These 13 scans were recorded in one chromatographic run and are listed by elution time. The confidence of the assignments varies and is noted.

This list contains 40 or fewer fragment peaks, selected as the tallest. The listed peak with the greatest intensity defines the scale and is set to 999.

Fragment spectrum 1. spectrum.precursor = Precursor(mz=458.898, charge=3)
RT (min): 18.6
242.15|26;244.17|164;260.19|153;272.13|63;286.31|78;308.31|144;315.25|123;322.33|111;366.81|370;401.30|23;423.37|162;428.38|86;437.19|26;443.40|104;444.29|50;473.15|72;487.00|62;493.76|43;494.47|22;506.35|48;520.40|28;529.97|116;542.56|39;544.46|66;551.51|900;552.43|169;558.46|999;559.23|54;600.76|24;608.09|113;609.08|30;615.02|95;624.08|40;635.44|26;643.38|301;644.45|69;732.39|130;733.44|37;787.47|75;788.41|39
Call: TRTFHPDMEIK
Match confidence: very strong
Chemical formula: C60H95N17O18S; Bonds covered: 7 of 10; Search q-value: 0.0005; Precursor neutral mass: 1373.672 Da; Termini: one end was not made by the enzyme; Order taken from the database: T1-F4
Explained peaks: {"y2+": 260.19, "y4+": 520.40, "y5+": 635.44, "y6+": 732.39, "y6++": 366.81, "b4+": 506.35, "b5+": 643.38, "b5++": 322.33, "b7++": 428.38, "b8++": 493.76, "b9++": 558.46, "b10++": 615.02, "b5+ 13C": 644.45, "y6+ 13C": 733.44}

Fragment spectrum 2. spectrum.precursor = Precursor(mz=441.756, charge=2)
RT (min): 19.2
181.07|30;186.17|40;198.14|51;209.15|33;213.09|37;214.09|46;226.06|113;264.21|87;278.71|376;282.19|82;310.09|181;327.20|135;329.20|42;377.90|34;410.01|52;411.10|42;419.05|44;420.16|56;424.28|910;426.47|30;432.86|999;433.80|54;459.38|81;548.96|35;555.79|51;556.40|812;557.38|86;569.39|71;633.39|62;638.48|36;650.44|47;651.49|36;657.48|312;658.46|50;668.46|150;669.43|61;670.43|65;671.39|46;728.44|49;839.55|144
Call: [+26.0157]-QATPGGVVK
Match confidence: strong
Bonds covered: 4 of 8; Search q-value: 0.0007; Precursor neutral mass: 881.497 Da; Order taken from the database: G5-K9
Explained peaks: {"y5+": 459.38, "y6+": 556.40, "y6++": 278.71, "y7+": 657.48, "y8+": 728.44, "b2+": 226.06, "b3+": 327.20, "b4+": 424.28, "b2-NH3+": 209.15, "b3-NH3+": 310.09, "a2+": 198.14, "parent-H2O++": 432.86, "y6+ 13C": 557.38, "y7+ 13C": 658.46}

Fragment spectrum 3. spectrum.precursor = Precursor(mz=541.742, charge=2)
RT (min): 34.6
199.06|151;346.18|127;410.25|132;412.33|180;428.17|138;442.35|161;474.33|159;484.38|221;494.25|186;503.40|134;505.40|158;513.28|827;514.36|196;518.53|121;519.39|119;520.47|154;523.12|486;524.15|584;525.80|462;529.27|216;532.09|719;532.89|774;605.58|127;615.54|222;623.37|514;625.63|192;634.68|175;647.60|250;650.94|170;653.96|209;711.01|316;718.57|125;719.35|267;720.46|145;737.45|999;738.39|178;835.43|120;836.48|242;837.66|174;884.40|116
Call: [+26.0157]-DGFNEEAFK
Match confidence: moderate
Precursor neutral mass: 1081.469 Da
Explained peaks: {"y4+": 494.25, "y5+": 623.37, "y6+": 737.45, "y7+": 884.40, "b2+": 199.06, "b3+": 346.18, "y6-H2O+": 719.35, "parent-H2O++": 532.89, "y6-H2O+ 13C": 720.46, "y6+ 13C": 738.39}

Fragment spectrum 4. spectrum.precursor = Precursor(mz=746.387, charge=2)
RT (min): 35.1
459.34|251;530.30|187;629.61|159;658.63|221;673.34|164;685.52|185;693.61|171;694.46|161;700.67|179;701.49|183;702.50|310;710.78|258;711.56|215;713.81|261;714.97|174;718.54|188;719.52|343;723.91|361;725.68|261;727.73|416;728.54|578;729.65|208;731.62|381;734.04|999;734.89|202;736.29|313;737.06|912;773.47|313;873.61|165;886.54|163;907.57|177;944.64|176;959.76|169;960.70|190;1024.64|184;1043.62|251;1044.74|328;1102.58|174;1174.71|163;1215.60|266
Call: YIIDTIN[+0.9840]QAPAGSK
Match confidence: moderate
Alternative assignments: YIIDTINQ[+0.9840]APAGSK (very weak)
Same sequence; the site is what is uncertain.
Precursor neutral mass: 1490.759 Da
Explained peaks, taking the likeliest candidate: {"y5+": 459.34, "y6+": 530.30, "y7+": 658.63, "y8+": 773.47, "y9+": 886.54, "y11+": 1102.58, "y12+": 1215.60, "b6+": 719.52, "b6-H2O+": 701.49, "b8-H2O+": 944.64, "parent-H2O++": 737.06}

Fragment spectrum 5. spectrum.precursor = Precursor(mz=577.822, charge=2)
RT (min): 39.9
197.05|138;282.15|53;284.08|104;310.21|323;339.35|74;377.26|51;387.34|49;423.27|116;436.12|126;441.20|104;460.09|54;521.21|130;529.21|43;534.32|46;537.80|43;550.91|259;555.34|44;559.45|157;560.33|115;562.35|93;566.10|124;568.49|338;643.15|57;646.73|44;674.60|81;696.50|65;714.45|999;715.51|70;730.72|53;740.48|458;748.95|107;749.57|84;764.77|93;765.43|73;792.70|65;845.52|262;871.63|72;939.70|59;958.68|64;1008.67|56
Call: [+26.0157]-IGIMPGYIHK
Match confidence: weak
Precursor neutral mass: 1153.629 Da
Explained peaks: {"y2+": 284.08, "y6+": 714.45, "y7+": 845.52, "y8+": 958.68, "b2+": 197.05, "b3+": 310.21, "b4+": 441.20, "b8+": 871.63, "b9+": 1008.67, "b7-H2O+": 740.48, "a3+": 282.15, "b4-H2O+ or y7++": 423.27, "parent-H2O++": 568.49, "y6+ 13C": 715.51}

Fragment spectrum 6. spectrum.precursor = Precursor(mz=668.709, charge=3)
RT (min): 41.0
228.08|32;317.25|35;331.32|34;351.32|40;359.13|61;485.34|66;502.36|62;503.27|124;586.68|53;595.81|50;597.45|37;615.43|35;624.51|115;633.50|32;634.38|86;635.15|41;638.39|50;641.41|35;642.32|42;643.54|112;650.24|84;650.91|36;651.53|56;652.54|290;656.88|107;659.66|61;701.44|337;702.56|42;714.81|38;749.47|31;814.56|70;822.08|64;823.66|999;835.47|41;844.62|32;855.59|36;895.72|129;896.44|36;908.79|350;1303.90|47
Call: no confident match
Precursor neutral mass: 2003.105 Da

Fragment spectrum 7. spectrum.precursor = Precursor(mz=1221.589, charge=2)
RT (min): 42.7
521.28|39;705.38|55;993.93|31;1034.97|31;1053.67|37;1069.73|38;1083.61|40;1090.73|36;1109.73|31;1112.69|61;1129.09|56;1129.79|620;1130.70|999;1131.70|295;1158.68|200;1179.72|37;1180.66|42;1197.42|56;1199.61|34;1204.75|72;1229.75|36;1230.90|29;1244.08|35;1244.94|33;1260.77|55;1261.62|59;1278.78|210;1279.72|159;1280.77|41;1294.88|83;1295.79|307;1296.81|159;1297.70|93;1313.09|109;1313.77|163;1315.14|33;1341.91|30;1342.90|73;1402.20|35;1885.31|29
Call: ANNNSGNSNN[+0.9840]LLVPGAAQAIDQMK
Match confidence: very weak
Alternative assignments: ANNNSGNSN[+0.9840]NLLVPGAAQAIDQMK (very weak); ANNNSGN[+0.9840]SNNLLVPGAAQAIDQMK (very weak); ANNNSGNSNNLLVPGAAQ[+0.9840]AIDQMK (very weak)
Same sequence; the site is what is uncertain.
Precursor neutral mass: 2441.163 Da
Explained peaks, taking the likeliest candidate: {"y4+": 521.28, "y6+": 705.38, "y11+": 1129.79, "y13+": 1341.91, "y22++": 1129.09, "b13+": 1313.77, "y11-NH3+": 1112.69, "b11-H2O+": 1083.61, "b12-NH3+": 1197.42, "b13-H2O+": 1295.79, "b13-H2O+ 13C": 1296.81}

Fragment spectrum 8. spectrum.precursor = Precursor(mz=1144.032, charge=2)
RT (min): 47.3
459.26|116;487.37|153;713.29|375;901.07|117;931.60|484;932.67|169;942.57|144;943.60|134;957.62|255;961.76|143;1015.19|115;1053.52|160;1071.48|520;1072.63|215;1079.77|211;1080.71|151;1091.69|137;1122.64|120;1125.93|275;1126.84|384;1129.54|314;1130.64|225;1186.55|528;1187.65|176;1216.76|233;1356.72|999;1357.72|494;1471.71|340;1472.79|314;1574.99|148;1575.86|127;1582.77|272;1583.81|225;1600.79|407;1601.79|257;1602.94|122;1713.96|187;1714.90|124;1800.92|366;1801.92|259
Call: YPIISIEDGLDENDWEGH[+57.0215]K
Match confidence: weak
Alternative assignments: YPIISIEDGLDENDWE[+57.0215]GHK (very weak)
Same sequence; the site is what is uncertain.
Precursor neutral mass: 2286.049 Da
Explained peaks, taking the likeliest candidate: {"y5+": 713.29, "y7+": 942.57, "y8+": 1071.48, "y9+": 1186.55, "y11+": 1356.72, "y12+": 1471.71, "y13+": 1600.79, "y14+": 1713.96, "y15+": 1800.92, "y15++": 901.07, "y16++": 957.62, "b4+": 487.37, "b8+": 931.60, "b11+": 1216.76, "y8-H2O+": 1053.52, "y13-H2O+": 1582.77, "b8+ 13C": 932.67, "y8+ 13C": 1072.63, "y9+ 13C": 1187.65, "y11+ 13C": 1357.72, "y12+ 13C": 1472.79, "y13-H2O+ 13C": 1583.81, "y13+ 13C": 1601.79, "y14+ 13C": 1714.90, "y15+ 13C": 1801.92}

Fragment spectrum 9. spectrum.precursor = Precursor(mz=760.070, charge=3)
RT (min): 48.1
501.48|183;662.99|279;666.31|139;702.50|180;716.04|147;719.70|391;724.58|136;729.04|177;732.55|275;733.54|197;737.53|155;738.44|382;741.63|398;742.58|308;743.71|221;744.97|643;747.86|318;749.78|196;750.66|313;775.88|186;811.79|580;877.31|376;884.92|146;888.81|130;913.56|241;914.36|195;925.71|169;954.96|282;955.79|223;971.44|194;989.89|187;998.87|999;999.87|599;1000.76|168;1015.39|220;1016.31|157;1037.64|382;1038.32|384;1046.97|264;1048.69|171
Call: MM[+15.9949]GDGFAILPSEGIVVSPVRGK selected as M+2
Match confidence: weak
Alternative assignments: M[+15.9949]MGDGFAILPSEGIVVSPVRGK selected as M+2 (weak)
Same sequence; the site is what is uncertain.
Precursor neutral mass: 2277.188 Da (M+2 peak)
Explained peaks, taking the likeliest candidate: {"y13++": 662.99, "y14++": 719.70, "y15++": 775.88, "y16++": 811.79, "y17++": 884.92, "y18++": 913.56, "y19++": 971.44, "y21+++": 716.04}

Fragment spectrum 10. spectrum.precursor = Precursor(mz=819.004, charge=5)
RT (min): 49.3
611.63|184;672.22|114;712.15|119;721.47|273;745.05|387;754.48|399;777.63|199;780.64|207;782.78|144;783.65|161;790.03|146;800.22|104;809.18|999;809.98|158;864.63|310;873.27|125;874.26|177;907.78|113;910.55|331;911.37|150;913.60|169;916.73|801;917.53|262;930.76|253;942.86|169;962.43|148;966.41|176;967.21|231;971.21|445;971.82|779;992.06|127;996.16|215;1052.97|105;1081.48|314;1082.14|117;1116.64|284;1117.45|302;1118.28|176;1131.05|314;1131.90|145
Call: not identified
Precursor neutral mass: 4089.984 Da

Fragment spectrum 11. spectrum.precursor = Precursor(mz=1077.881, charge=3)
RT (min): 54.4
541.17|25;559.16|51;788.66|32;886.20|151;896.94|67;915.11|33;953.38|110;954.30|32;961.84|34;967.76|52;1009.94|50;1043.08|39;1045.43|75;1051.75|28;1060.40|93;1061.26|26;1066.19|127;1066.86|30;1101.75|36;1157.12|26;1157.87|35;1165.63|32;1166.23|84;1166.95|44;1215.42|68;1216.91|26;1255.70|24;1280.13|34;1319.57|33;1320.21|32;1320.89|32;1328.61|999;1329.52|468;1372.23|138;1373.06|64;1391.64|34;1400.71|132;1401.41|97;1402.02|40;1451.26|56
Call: ESDTGSPEVQIAILTDSINNLNEHLRTHK
Match confidence: strong
Chemical formula: C136H223N41O50; Bonds covered: 9 of 28; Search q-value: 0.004; Precursor neutral mass: 3230.621 Da; Termini: one end was not made by the enzyme; Order taken from the database: E1-T4, G5-S6, P7-E8, I11-I13, L14-D16, S17-N20, L21-L25, R26-K29
Explained peaks: {"y4+": 541.17, "y13++": 788.66, "y16++": 953.38, "y19++": 1101.75, "y20++": 1165.63, "y21++": 1215.42, "y23++": 1328.61, "y23+++": 886.20, "y25++": 1400.71, "b20++": 1043.08, "b6-H2O+": 559.16}

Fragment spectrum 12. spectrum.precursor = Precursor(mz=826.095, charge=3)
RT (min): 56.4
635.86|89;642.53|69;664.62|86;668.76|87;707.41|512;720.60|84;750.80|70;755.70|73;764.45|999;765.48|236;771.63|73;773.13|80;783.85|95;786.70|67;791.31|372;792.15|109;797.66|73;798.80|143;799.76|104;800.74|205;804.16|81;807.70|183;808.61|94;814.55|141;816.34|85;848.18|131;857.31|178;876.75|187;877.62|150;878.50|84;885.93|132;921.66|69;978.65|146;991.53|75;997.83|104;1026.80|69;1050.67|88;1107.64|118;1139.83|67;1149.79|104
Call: AKDDVIEVEGTIVETLPNAM[+57.0215]FK
Match confidence: very weak
Precursor neutral mass: 2475.263 Da
Explained peaks: {"y6+": 764.45, "y8+": 978.65, "y9+": 1107.64, "y14++": 804.16, "b6+": 642.53, "b7+": 771.63, "b12++": 635.86, "b15++": 800.74, "b16++": 857.31, "b16-H2O++": 848.18, "y6+ 13C": 765.48}

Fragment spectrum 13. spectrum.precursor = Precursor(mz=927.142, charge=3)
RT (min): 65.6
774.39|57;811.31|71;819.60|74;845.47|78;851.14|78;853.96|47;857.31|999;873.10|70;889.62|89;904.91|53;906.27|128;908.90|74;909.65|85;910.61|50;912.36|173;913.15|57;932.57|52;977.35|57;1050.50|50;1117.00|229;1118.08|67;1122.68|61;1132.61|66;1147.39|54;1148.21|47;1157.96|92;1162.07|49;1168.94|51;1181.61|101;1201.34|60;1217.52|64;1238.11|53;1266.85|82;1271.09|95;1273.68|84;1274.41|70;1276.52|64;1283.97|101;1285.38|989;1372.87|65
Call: [+26.0157]-LAPASDVFIEDLHEAGGVSAALNELSK
Match confidence: very weak
Precursor neutral mass: 2778.404 Da
Explained peaks: {"y7+": 774.39, "y8+": 845.47, "y9+": 932.57, "y20++": 1050.50, "y22++": 1157.96, "y23++": 1201.34, "y25++": 1285.38, "y25+++": 857.31, "b25++": 1273.68}

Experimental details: The sample was prepared from Bacillus subtilis subsp. subtilis str. 168. Conditions of this sample: strain: 168 trp+; material: cells (intracellular proteins); extract: Lys-C digest; method: LTQ Orbitrap Elite, CID. Fragmentation was carried out by CID. Fragment m/z values are accurate only to about 0.5.